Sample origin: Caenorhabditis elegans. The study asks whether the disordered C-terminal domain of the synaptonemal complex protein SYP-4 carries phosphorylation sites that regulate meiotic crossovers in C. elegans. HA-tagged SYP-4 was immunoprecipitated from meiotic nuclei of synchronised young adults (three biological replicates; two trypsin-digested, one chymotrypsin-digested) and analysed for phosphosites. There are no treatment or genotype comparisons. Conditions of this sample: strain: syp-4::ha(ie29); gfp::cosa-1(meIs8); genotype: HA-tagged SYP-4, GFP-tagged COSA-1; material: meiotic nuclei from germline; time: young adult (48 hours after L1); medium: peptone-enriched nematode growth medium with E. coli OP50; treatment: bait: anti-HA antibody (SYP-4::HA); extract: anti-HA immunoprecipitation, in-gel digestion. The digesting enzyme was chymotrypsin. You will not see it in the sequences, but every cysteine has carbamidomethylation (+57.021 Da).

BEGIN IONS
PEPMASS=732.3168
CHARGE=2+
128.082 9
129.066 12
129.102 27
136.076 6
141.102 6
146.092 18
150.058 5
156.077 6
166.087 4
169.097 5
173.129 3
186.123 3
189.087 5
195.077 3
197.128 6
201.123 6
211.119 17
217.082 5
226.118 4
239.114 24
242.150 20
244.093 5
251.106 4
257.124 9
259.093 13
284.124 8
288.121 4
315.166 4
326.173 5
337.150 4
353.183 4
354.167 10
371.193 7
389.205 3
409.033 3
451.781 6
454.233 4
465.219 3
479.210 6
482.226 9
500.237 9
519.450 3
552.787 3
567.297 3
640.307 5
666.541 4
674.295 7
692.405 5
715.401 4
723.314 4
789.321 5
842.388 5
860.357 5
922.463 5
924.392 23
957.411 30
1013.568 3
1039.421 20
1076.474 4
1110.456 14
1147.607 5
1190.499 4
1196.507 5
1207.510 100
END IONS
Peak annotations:
150.058,y1 +M
251.106,y2 +T
924.392,y8
1039.421,y9 +D
1110.456,y10 +A
1207.510,y11 +P
257.124,b2 +QQ
239.114,b2-H2O
337.150,b3-NH3
1196.507,b11-NH3
723.314,parent-H2O^2
284.124,int. PAD
640.307,int. PADAER
Plausible peptides:
1. QQPADAERAMDTM (secure)
Elemental formula: C57H94N18O23S2
Monoisotopic mass: 1462.6181 Da
Precursor error: +0.7 ppm
Intensity explained: 39%
Bonds covered: 6 of 12
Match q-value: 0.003
Observed mass: 1462.619 Da
Cleavage: one end was not made by the enzyme
Stretches of unproven order: A6-D11